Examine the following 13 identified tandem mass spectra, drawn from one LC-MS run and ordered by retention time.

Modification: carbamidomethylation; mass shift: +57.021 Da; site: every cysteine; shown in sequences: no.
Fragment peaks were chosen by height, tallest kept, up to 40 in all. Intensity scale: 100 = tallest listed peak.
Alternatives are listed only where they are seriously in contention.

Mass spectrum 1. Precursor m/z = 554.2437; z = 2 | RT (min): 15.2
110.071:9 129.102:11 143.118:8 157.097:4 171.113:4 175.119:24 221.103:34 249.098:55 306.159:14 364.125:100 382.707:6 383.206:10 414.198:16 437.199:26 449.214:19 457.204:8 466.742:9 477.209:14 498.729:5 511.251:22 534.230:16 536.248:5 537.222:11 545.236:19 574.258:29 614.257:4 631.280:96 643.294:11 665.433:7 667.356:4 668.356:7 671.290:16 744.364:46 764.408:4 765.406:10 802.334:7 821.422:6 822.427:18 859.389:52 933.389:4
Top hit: (-17.03)-QHDLGHMMR
ID confidence: 99%
Not ruled out: none close
Peak assignments:
110.071 9 H immonium
129.102 11 unassigned
143.118 8 int. LG-CO
157.097 4 unassigned
171.113 4 int. LG
175.119 24 y1
221.103 34 a2
249.098 55 b2
306.159 14 y2
364.125 100 b3
382.707 6 unassigned
383.206 10 unassigned
414.198 16 unassigned
437.199 26 y3
449.214 19 a4
457.204 8 unassigned
466.742 9 unassigned
477.209 14 b4
498.729 5 y8²⁺
511.251 22 unassigned
534.230 16 b5
536.248 5 unassigned
537.222 11 unassigned
545.236 19 prec-H2O²⁺
574.258 29 y4
614.257 4 y5-NH3
631.280 96 y5
643.294 11 a6
665.433 7 unassigned
667.356 4 unassigned
668.356 7 unassigned
671.290 16 b6
744.364 46 y6
764.408 4 unassigned
765.406 10 unassigned
802.334 7 b7
821.422 6 unassigned
822.427 18 unassigned
859.389 52 y7
933.389 4 unassigned

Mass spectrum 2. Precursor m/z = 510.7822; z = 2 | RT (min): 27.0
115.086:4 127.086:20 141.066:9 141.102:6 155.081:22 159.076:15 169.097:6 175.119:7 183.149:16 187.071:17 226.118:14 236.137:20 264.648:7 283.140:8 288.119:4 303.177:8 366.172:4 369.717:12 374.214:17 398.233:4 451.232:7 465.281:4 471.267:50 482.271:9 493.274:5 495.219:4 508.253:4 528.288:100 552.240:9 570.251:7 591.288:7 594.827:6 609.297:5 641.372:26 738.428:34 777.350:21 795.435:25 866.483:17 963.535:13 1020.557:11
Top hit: GPQGPQLPAR
ID confidence: 85%
Not ruled out: none close
Peak assignments:
115.086 4 unassigned
127.086 20 a2
141.066 9 unassigned
141.102 6 unassigned
155.081 22 b2
159.076 15 unassigned
169.097 6 unassigned
175.119 7 y1
183.149 16 unassigned
187.071 17 unassigned
226.118 14 unassigned
236.137 20 unassigned
264.648 7 unassigned
283.140 8 b3
288.119 4 unassigned
303.177 8 unassigned
366.172 4 unassigned
369.717 12 y7²⁺
374.214 17 unassigned
398.233 4 unassigned
451.232 7 unassigned
465.281 4 unassigned
471.267 50 unassigned
482.271 9 y9²⁺
493.274 5 unassigned
495.219 4 unassigned
508.253 4 int. PQGPQ
528.288 100 unassigned
552.240 9 unassigned
570.251 7 unassigned
591.288 7 unassigned
594.827 6 unassigned
609.297 5 unassigned
641.372 26 unassigned
738.428 34 y7
777.350 21 unassigned
795.435 25 unassigned
866.483 17 y8
963.535 13 y9
1020.557 11 unassigned
Probably co-isolated: GETGPAGPAGPIGPAGAR, charge 3, m/z 511.60; its peaks: b2 at 187.07, b3 at 288.12, y3 at 303.18, y4 at 374.21, y5 at 471.27, y6 at 528.29, b7 at 570.25, y7 at 641.37, y12 at 1020.56

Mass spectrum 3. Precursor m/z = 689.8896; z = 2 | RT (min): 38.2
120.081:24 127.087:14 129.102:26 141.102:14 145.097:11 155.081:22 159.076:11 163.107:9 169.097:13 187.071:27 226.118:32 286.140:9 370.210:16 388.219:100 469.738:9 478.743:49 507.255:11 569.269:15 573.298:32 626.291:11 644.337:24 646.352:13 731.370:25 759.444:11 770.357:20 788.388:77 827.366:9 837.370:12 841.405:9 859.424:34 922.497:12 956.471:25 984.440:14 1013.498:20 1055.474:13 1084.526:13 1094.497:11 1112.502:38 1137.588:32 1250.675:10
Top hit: KLSQYLGTIAER
ID confidence: 90%
Not ruled out: none close
Peak assignments:
120.081 24 unassigned
127.087 14 unassigned
129.102 26 unassigned
141.102 14 unassigned
145.097 11 unassigned
155.081 22 unassigned
159.076 11 unassigned
163.107 9 unassigned
169.097 13 unassigned
187.071 27 unassigned
226.118 32 unassigned
286.140 9 unassigned
370.210 16 unassigned
388.219 100 unassigned
469.738 9 unassigned
478.743 49 unassigned
507.255 11 unassigned
569.269 15 unassigned
573.298 32 unassigned
626.291 11 unassigned
644.337 24 unassigned
646.352 13 y6
731.370 25 unassigned
759.444 11 unassigned
770.357 20 unassigned
788.388 77 unassigned
827.366 9 unassigned
837.370 12 unassigned
841.405 9 unassigned
859.424 34 unassigned
922.497 12 y8
956.471 25 unassigned
984.440 14 unassigned
1013.498 20 unassigned
1055.474 13 unassigned
1084.526 13 unassigned
1094.497 11 unassigned
1112.502 38 unassigned
1137.588 32 y10
1250.675 10 y11

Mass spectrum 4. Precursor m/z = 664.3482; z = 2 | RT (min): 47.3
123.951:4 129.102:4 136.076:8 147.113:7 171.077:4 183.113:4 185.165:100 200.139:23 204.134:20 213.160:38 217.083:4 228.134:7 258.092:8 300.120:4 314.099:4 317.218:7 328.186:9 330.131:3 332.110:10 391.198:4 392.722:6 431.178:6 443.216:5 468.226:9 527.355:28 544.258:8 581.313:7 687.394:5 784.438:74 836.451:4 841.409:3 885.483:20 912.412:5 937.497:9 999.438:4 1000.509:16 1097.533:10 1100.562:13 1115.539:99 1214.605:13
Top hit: IVDDTPCPLLGK
ID confidence: 99%
Not ruled out: none close
Peak assignments:
123.951 4 unassigned
129.102 4 y1-H2O
136.076 8 unassigned
147.113 7 y1
171.077 4 unassigned
183.113 4 unassigned
185.165 100 a2
200.139 23 unassigned
204.134 20 y2
213.160 38 b2
217.083 4 int. DT
228.134 7 unassigned
258.092 8 int. PC
300.120 4 unassigned
314.099 4 int. DDT-H2O
317.218 7 y3
328.186 9 b3
330.131 3 int. VDD
332.110 10 int. DDT
391.198 4 unassigned
392.722 6 y7²⁺
431.178 6 int. VDDT
443.216 5 b4
468.226 9 int. PCPL
527.355 28 y5
544.258 8 b5
581.313 7 int. PCPLL
687.394 5 unassigned
784.438 74 y7
836.451 4 unassigned
841.409 3 unassigned
885.483 20 y8
912.412 5 unassigned
937.497 9 unassigned
999.438 4 unassigned
1000.509 16 y9
1097.533 10 y10-H2O
1100.562 13 unassigned
1115.539 99 y10
1214.605 13 y11

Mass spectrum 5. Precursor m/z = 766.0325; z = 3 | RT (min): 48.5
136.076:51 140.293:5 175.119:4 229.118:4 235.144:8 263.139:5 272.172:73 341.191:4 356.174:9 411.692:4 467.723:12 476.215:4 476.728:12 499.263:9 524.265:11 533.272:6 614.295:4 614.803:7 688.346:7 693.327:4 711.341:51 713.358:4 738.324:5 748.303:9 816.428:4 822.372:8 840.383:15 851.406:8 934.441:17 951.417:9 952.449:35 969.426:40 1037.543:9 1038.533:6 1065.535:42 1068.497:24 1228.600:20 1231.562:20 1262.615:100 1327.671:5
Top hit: AERPSFYTIYVEEPDSAGHK
ID confidence: 99%
Not ruled out: none close
Peak assignments:
136.076 51 Y immonium
140.293 5 unassigned
175.119 4 unassigned
229.118 4 int. VE
235.144 8 int. YV-CO
263.139 5 int. YV
272.172 73 unassigned
341.191 4 y3
356.174 9 y7²⁺
411.692 4 y8-H2O²⁺
467.723 12 b8-H2O²⁺
476.215 4 y9-H2O²⁺
476.728 12 b8²⁺
499.263 9 y5
524.265 11 b9-H2O²⁺
533.272 6 b9²⁺
614.295 4 y6
614.803 7 b10²⁺
688.346 7 b6
693.327 4 y7-H2O
711.341 51 y7
713.358 4 unassigned
738.324 5 unassigned
748.303 9 unassigned
816.428 4 unassigned
822.372 8 y8-H2O
840.383 15 y8
851.406 8 b7
934.441 17 b8-H2O
951.417 9 y9-H2O
952.449 35 b8
969.426 40 y9
1037.543 9 a9
1038.533 6 unassigned
1065.535 42 b9
1068.497 24 y10
1228.600 20 b10
1231.562 20 y11
1262.615 100 unassigned
1327.671 5 b11

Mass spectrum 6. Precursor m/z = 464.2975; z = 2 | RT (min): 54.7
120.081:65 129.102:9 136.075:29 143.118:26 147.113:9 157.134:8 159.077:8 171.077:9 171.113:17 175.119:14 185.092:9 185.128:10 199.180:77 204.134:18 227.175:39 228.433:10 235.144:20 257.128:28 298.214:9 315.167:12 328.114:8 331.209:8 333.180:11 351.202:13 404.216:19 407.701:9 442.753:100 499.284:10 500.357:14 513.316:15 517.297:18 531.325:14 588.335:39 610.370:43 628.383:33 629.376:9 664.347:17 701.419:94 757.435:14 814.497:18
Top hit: ILLALAEGK
ID confidence: 99%
Not ruled out: none close
Peak assignments:
120.081 65 unassigned
129.102 9 y1-H2O
136.075 29 unassigned
143.118 26 unassigned
147.113 9 y1
157.134 8 unassigned
159.077 8 unassigned
171.077 9 unassigned
171.113 17 unassigned
175.119 14 unassigned
185.092 9 unassigned
185.128 10 unassigned
199.180 77 a2
204.134 18 y2
227.175 39 b2
228.433 10 unassigned
235.144 20 unassigned
257.128 28 unassigned
298.214 9 int. LLA
315.167 12 y3-H2O
328.114 8 unassigned
331.209 8 unassigned
333.180 11 y3
351.202 13 unassigned
404.216 19 y4
407.701 9 unassigned
442.753 100 unassigned
499.284 10 y5-H2O
500.357 14 unassigned
513.316 15 unassigned
517.297 18 y5
531.325 14 unassigned
588.335 39 y6
610.370 43 unassigned
628.383 33 unassigned
629.376 9 unassigned
664.347 17 unassigned
701.419 94 y7
757.435 14 unassigned
814.497 18 y8

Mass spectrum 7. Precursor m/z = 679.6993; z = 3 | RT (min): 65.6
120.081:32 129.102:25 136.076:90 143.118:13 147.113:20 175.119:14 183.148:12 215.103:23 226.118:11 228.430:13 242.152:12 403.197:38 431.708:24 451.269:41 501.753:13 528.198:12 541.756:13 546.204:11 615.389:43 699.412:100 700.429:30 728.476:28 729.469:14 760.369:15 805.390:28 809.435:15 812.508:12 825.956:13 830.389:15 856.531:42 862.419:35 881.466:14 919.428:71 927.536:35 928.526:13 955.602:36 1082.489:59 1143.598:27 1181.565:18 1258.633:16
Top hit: KYPLLIQVYGGPCSQSVK
ID confidence: 90%
Not ruled out: none close
Peak assignments:
120.081 32 unassigned
129.102 25 y1-H2O
136.076 90 Y immonium
143.118 13 unassigned
147.113 20 y1
175.119 14 unassigned
183.148 12 unassigned
215.103 23 unassigned
226.118 11 unassigned
228.430 13 unassigned
242.152 12 int. IQ
403.197 38 y7²⁺
431.708 24 y8²⁺
451.269 41 unassigned
501.753 13 unassigned
528.198 12 unassigned
541.756 13 y10²⁺
546.204 11 unassigned
615.389 43 b5
699.412 100 unassigned
700.429 30 unassigned
728.476 28 b6
729.469 14 unassigned
760.369 15 unassigned
805.390 28 y7
809.435 15 unassigned
812.508 12 unassigned
825.956 13 unassigned
830.389 15 unassigned
856.531 42 b7
862.419 35 y8
881.466 14 unassigned
919.428 71 y9
927.536 35 unassigned
928.526 13 unassigned
955.602 36 b8
1082.489 59 y10
1143.598 27 unassigned
1181.565 18 y11
1258.633 16 unassigned

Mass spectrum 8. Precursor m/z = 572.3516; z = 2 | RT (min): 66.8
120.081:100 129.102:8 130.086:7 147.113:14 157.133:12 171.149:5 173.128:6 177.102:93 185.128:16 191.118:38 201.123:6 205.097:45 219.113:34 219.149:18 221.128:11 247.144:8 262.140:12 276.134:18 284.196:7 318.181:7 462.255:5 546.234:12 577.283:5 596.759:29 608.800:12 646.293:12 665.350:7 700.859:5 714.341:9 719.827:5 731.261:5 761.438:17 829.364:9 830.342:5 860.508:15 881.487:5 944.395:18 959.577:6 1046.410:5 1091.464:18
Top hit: LAVVSATEILK
ID confidence: 90%
Not ruled out: none close
Peak assignments:
120.081 100 unassigned
129.102 8 y1-H2O
130.086 7 y1-NH3
147.113 14 y1
157.133 12 a2
171.149 5 unassigned
173.128 6 unassigned
177.102 93 unassigned
185.128 16 b2
191.118 38 unassigned
201.123 6 unassigned
205.097 45 unassigned
219.113 34 unassigned
219.149 18 unassigned
221.128 11 unassigned
247.144 8 unassigned
262.140 12 unassigned
276.134 18 unassigned
284.196 7 b3
318.181 7 unassigned
462.255 5 unassigned
546.234 12 unassigned
577.283 5 unassigned
596.759 29 unassigned
608.800 12 unassigned
646.293 12 unassigned
665.350 7 unassigned
700.859 5 unassigned
714.341 9 unassigned
719.827 5 unassigned
731.261 5 unassigned
761.438 17 y7
829.364 9 unassigned
830.342 5 unassigned
860.508 15 y8
881.487 5 unassigned
944.395 18 unassigned
959.577 6 y9
1046.410 5 unassigned
1091.464 18 unassigned
Probably co-isolated: GFAFVTFDDHDTVDK, charge 3, m/z 571.93; its peaks: b2 at 205.10, y2 at 262.14, b3 at 276.13, y4 at 462.26, y5 at 577.28, y6 at 714.34, y7 at 829.36, y8 at 944.40, y9 at 1091.46

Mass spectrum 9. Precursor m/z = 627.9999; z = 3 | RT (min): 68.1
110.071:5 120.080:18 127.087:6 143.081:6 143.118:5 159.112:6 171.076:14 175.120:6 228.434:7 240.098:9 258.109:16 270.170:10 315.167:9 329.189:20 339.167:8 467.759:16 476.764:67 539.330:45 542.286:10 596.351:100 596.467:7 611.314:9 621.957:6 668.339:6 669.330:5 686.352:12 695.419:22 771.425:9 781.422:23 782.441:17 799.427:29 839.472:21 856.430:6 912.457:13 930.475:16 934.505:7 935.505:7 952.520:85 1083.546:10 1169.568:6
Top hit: SGLGSQVGLMP(+15.99)GSVGPIGPR
ID confidence: 99%
Not ruled out: none close
Peak assignments:
110.071 5 unassigned
120.080 18 unassigned
127.087 6 unassigned
143.081 6 int. P(+15.99)G-CO
143.118 5 unassigned
159.112 6 unassigned
171.076 14 int. P(+15.99)G
175.120 6 y1
228.434 7 unassigned
240.098 9 int. P(+15.99)GS-H2O
258.109 16 int. P(+15.99)GS
270.170 10 y5²⁺
315.167 9 b4
329.189 20 y3
339.167 8 unassigned
467.759 16 y10-H2O²⁺
476.764 67 y10²⁺
539.330 45 y5
542.286 10 y11²⁺
596.351 100 y6
596.467 7 unassigned
611.314 9 b7-H2O
621.957 6 unassigned
668.339 6 b8-H2O
669.330 5 b8-NH3
686.352 12 b8
695.419 22 y7
771.425 9 unassigned
781.422 23 b9-H2O
782.441 17 y8
799.427 29 b9
839.472 21 y9
856.430 6 unassigned
912.457 13 b10-H2O
930.475 16 b10
934.505 7 y10-H2O
935.505 7 y10-NH3
952.520 85 y10
1083.546 10 y11
1169.568 6 b13-H2O

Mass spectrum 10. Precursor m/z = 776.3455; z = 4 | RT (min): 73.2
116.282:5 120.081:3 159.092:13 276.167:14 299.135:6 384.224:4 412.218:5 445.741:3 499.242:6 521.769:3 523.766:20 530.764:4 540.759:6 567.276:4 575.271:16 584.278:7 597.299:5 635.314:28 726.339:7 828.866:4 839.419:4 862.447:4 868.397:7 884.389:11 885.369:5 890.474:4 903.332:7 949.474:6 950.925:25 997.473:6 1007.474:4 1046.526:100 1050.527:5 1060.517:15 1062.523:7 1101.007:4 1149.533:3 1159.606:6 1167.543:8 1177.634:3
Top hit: CPESEQTAWIPFHGHCYYIESSFTR
ID confidence: 90%
Not ruled out: none close
Peak assignments:
116.282 5 unassigned
120.081 3 F immonium
159.092 13 W immonium
276.167 14 y2
299.135 6 unassigned
384.224 4 unassigned
412.218 5 unassigned
445.741 3 unassigned
499.242 6 unassigned
521.769 3 unassigned
523.766 20 unassigned
530.764 4 unassigned
540.759 6 unassigned
567.276 4 unassigned
575.271 16 unassigned
584.278 7 unassigned
597.299 5 y5
635.314 28 unassigned
726.339 7 y6
828.866 4 y13²⁺
839.419 4 y7
862.447 4 unassigned
868.397 7 unassigned
884.389 11 unassigned
885.369 5 unassigned
890.474 4 unassigned
903.332 7 unassigned
949.474 6 unassigned
950.925 25 y15²⁺
997.473 6 unassigned
1007.474 4 y16²⁺
1046.526 100 unassigned
1050.527 5 unassigned
1060.517 15 unassigned
1062.523 7 unassigned
1101.007 4 unassigned
1149.533 3 unassigned
1159.606 6 unassigned
1167.543 8 unassigned
1177.634 3 unassigned

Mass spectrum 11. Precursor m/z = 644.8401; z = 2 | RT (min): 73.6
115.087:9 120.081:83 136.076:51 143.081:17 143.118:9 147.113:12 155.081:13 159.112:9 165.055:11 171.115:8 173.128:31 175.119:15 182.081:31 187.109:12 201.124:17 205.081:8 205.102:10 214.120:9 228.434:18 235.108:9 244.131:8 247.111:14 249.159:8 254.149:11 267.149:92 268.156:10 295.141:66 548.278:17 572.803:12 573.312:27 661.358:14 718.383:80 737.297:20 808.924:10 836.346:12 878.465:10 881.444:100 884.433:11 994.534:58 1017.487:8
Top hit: FFLYGLSQGTR
ID confidence: 99%
Not ruled out: none close
Peak assignments:
115.087 9 unassigned
120.081 83 F immonium
136.076 51 Y immonium
143.081 17 unassigned
143.118 9 unassigned
147.113 12 unassigned
155.081 13 unassigned
159.112 9 unassigned
165.055 11 unassigned
171.115 8 unassigned
173.128 31 int. LS-CO
175.119 15 y1
182.081 31 unassigned
187.109 12 unassigned
201.124 17 int. LS
205.081 8 unassigned
205.102 10 unassigned
214.120 9 unassigned
228.434 18 unassigned
235.108 9 unassigned
244.131 8 unassigned
247.111 14 unassigned
249.159 8 unassigned
254.149 11 unassigned
267.149 92 a2
268.156 10 unassigned
295.141 66 b2
548.278 17 y5
572.803 12 unassigned
573.312 27 unassigned
661.358 14 y6
718.383 80 y7
737.297 20 unassigned
808.924 10 unassigned
836.346 12 unassigned
878.465 10 unassigned
881.444 100 y8
884.433 11 unassigned
994.534 58 y9
1017.487 8 unassigned

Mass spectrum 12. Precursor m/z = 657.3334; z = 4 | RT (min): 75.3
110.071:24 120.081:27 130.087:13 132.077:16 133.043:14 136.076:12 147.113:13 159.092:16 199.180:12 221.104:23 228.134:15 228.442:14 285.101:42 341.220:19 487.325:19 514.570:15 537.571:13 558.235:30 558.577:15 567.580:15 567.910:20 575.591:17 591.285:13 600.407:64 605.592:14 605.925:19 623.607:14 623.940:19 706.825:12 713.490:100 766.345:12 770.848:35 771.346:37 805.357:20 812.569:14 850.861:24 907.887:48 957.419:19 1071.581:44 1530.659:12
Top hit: M(+15.99)HPDLSPHLHTEECNVLINLLK
ID confidence: 90%
Not ruled out: none close
Peak assignments:
110.071 24 H immonium
120.081 27 unassigned
130.087 13 y1-NH3
132.077 16 unassigned
133.043 14 C(cam) immonium
136.076 12 unassigned
147.113 13 y1
159.092 16 unassigned
199.180 12 unassigned
221.104 23 b2-CH4SO
228.134 15 int. IN
228.442 14 unassigned
285.101 42 b2
341.220 19 int. LIN
487.325 19 y4
514.570 15 unassigned
537.571 13 unassigned
558.235 30 unassigned
558.577 15 unassigned
567.580 15 b14³⁺
567.910 20 b14³⁺ 13C
575.591 17 unassigned
591.285 13 b10²⁺
600.407 64 y5
605.592 14 b15³⁺
605.925 19 b15³⁺ 13C
623.607 14 unassigned
623.940 19 unassigned
706.825 12 unassigned
713.490 100 y6
766.345 12 unassigned
770.848 35 b13²⁺
771.346 37 b13²⁺ 13C
805.357 20 unassigned
812.569 14 y7
850.861 24 b14²⁺
907.887 48 b15²⁺
957.419 19 b16²⁺
1071.581 44 unassigned
1530.659 12 unassigned

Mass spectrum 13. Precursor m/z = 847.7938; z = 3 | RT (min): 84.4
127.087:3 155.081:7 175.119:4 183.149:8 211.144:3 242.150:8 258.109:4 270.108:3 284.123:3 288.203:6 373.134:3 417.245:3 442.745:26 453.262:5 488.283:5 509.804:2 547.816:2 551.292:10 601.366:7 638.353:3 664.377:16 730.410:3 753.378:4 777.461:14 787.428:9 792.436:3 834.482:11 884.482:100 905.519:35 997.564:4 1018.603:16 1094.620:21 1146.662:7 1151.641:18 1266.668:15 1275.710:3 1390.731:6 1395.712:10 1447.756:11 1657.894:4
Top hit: AATHGLILGALQEDGPLPGELAELR
ID confidence: 99%
Not ruled out: none close
Peak assignments:
127.087 3 int. GP-CO
155.081 7 int. GP
175.119 4 y1
183.149 8 int. PL-CO
211.144 3 int. PL
242.150 8 int. LQ
258.109 4 int. QE
270.108 3 int. DGP
284.123 3 int. PGE
288.203 6 y2
373.134 3 int. QED
417.245 3 y3
442.745 26 y8²⁺
453.262 5 b10²⁺
488.283 5 y4
509.804 2 b11²⁺
547.816 2 y10²⁺
551.292 10 b6
601.366 7 y5
638.353 3 b13²⁺
664.377 16 b7
730.410 3 y6
753.378 4 y14-H2O²⁺
777.461 14 b8
787.428 9 y7
792.436 3 unassigned
834.482 11 b9
884.482 100 y8
905.519 35 b10
997.564 4 y9
1018.603 16 b11
1094.620 21 y10
1146.662 7 b12
1151.641 18 y11
1266.668 15 y12
1275.710 3 b13
1390.731 6 b14
1395.712 10 y13
1447.756 11 b15
1657.894 4 b17

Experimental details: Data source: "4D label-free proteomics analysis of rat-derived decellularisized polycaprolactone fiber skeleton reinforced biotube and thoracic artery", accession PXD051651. Species: Rattus norvegicus. Sample details: material: decellularized polycaprolactone fiber reinforced biotube. The protein sample was treated with trypsin for digestion. For these measurements the instrument was Orbitrap Fusion and fragmentation was done by HCD.